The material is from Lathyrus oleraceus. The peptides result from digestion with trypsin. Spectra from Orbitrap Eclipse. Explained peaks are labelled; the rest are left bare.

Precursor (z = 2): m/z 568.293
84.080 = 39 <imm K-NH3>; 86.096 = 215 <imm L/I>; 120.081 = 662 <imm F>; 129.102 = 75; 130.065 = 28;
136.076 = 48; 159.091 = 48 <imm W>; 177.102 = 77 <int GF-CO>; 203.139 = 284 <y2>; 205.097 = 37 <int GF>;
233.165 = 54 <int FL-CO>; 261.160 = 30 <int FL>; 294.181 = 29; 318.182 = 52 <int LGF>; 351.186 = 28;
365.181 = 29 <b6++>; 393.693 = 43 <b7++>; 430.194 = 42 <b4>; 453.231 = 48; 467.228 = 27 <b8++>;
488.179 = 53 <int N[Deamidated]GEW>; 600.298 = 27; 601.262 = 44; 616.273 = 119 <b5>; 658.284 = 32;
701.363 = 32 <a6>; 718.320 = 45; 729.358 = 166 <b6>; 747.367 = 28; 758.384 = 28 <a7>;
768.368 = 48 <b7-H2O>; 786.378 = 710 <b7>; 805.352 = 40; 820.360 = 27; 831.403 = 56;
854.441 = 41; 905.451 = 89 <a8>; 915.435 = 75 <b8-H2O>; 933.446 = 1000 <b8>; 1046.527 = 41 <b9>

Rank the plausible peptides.
KN[Deamidated]GEWLGFLA (95%)